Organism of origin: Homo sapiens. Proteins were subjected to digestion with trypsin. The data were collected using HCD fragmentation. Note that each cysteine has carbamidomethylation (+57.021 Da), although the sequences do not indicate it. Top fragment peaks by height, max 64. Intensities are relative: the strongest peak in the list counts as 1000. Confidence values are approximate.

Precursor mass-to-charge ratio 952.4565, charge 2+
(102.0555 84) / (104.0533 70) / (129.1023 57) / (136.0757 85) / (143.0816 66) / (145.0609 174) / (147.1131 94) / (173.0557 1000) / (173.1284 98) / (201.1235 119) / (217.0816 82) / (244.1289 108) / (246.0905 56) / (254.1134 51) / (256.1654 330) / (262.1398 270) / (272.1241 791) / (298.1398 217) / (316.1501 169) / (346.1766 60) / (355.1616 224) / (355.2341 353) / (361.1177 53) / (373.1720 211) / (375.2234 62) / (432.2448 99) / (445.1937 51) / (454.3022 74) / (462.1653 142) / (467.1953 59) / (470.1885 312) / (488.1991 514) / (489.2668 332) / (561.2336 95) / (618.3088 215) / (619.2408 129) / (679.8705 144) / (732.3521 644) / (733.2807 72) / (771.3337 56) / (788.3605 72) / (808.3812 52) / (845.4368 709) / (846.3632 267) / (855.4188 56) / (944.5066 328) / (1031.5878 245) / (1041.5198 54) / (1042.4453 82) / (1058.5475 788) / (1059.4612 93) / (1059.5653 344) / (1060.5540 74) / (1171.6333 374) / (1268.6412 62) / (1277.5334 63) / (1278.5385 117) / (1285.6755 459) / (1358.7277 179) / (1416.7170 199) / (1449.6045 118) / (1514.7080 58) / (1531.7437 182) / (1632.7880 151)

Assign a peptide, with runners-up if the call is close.
[Carbamyl]-EVTDMNLNVINEGGIDK, probability 0.99

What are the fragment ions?
147.1131 -> y_1, 262.1398 -> y_2, 375.2234 -> y_3, 432.2448 -> y_4, 489.2668 -> y_5, 618.3088 -> y_6, 732.3521 -> y_7, 845.4368 -> y_8, 944.5066 -> y_9, 1058.5475 -> y_10, 1171.6333 -> y_11, 1285.6755 -> y_12, 1416.7170 -> y_13, 1531.7437 -> y_14, 1632.7880 -> y_15, 173.0557 -> b_1, 272.1241 -> b_2, 373.1720 -> b_3, 488.1991 -> b_4, 619.2408 -> b_5, 733.2807 -> b_6, 846.3632 -> b_7, 129.1023 -> y_1-H2O, 1041.5198 -> y_10-NH3, 1268.6412 -> y_12-NH3, 1514.7080 -> y_14-NH3, 808.3812 -> y_15-NH3^2, 254.1134 -> b_2-H2O, 355.1616 -> b_3-H2O, 470.1885 -> b_4-H2O, 1042.4453 -> b_9-NH3, 145.0609 -> a_1, 244.1289 -> a_2, 173.1284 -> VT-CO internal, 201.1235 -> VT internal, 217.0816 -> TD internal, 246.0905 -> MN internal, 298.1398 -> VTD-H2O internal, 316.1501 -> VTD internal, 361.1177 -> DMN internal, 462.1653 -> TDMN internal, 102.0555 -> E immonium, 104.0533 -> M immonium